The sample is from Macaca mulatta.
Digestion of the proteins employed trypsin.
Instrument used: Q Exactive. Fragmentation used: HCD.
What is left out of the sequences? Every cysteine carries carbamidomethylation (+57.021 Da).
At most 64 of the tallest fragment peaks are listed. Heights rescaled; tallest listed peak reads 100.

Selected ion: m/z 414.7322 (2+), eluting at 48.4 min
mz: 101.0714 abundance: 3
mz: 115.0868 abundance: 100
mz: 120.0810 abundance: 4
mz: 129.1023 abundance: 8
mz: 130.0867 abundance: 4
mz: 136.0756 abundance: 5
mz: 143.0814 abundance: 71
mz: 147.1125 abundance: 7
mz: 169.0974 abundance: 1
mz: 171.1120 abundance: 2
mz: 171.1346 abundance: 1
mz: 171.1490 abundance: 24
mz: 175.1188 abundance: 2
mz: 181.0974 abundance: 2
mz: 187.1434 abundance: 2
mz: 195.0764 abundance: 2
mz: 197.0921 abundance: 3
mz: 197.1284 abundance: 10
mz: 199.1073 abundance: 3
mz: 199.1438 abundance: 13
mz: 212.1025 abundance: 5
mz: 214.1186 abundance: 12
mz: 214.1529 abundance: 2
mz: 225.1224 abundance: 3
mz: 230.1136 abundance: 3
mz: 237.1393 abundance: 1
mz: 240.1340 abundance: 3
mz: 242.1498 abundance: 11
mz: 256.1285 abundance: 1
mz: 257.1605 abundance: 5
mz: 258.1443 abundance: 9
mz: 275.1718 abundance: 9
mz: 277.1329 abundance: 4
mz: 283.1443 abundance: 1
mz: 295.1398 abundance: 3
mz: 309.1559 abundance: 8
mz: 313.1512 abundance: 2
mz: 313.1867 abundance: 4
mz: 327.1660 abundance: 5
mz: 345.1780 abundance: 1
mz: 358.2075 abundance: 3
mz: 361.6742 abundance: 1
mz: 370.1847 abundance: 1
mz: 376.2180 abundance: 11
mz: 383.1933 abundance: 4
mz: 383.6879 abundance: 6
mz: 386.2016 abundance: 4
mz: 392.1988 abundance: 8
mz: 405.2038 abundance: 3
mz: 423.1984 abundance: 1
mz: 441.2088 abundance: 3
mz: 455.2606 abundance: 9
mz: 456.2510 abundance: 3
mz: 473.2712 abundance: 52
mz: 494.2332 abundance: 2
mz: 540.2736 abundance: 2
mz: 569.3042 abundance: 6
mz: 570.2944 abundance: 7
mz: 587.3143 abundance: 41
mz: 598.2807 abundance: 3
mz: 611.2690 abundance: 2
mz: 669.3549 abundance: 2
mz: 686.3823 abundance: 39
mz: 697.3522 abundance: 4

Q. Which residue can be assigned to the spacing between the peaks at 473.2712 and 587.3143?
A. The two peaks differ by 114.0431; this matches asparagine (N), residue mass 114.0429.

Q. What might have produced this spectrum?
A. [Carbamyl]-VVNPTQK, probability 0.85

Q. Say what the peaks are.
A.
- 115.0868: a1
- 143.0814: b1
- 473.2712: y4
- 587.3143: y5
- 686.3823: y6
- 214.1186: int VN
- 376.2180: y3
- 242.1498: b2
- 258.1443: y2-NH3
- 275.1718: y2
- 455.2606: y4-H2O
- 309.1559: int PTQ-H2O
- 129.1023: y1-H2O
- 147.1125: y1
- 569.3042: y5-H2O
- 327.1660: int PTQ
- 212.1025: int NP
- 257.1605: y2-H2O
- 130.0867: y1-NH3
- 441.2088: int NPTQ
- 295.1398: int NPT-H2O
- 199.1073: int PT
- 101.0714: imm(Q)
- 230.1136: int TQ
- 358.2075: y3-H2O
- 171.1120: int PT-CO
- 181.0974: int PT-H2O
- 669.3549: y6-NH3
- 313.1512: int NPT
- 214.1529: a2
- 237.1393: y4++

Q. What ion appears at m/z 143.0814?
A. The signal at m/z 143.0814 is annotated b1: the first residue (V), charge 1+.

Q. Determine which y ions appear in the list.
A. y1, y2, y3, y4, y5 and y6.

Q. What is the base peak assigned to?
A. m/z: 115.0868 | Ion: a1 | Description: the first residue (V), charge 1+, minus CO